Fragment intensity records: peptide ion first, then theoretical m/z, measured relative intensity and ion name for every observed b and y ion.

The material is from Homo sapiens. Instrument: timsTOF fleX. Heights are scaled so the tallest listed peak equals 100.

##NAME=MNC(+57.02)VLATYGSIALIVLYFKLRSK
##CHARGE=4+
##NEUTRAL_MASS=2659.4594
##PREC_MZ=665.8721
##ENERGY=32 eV
1078.646(31) "y19++"
1054.641(33) "y8"
1022.104(28) "y18++"
986.585(100) "y17++"
941.557(40) "y7"
936.061(16) "y16++"
854.530(53) "y15++"

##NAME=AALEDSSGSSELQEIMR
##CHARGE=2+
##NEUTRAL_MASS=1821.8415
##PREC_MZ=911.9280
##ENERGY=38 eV
1236.589(13) "y11"
1149.557(75) "y10"
1147.511(36) "b12"
1092.535(55) "y9"
1034.427(35) "b11"
1005.503(100) "y8"
918.471(75) "y7"
676.345(42) "y5"

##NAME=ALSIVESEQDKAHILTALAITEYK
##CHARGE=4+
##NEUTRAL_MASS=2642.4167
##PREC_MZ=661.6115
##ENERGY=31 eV
1122.641(100) "y10"
1080.563(40) "y19++"
1009.556(15) "y9"
972.525(54) "y17++"
960.525(30) "b18++"
957.489(17) "b9"
908.509(59) "y8"
829.430(49) "b8"
761.399(67) "b14++"

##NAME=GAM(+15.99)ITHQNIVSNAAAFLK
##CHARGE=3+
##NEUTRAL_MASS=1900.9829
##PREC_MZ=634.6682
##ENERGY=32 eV
1033.604(17) "y10"
982.477(100) "b9"
920.520(46) "y9"
887.469(61) "y16++"
869.393(81) "b8"
821.452(17) "y8"

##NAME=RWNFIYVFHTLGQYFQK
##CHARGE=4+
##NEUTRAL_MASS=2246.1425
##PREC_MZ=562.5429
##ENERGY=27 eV
1121.574(43) "y9"
984.515(71) "y8"
883.467(46) "y7"
880.446(17) "b6"
684.359(100) "y11++"

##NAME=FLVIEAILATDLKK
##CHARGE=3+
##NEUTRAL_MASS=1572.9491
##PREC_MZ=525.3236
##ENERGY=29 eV
1214.735(75) "y11"
1101.651(93) "y10"
972.609(57) "y9"
901.572(100) "y8"
788.488(16) "y7"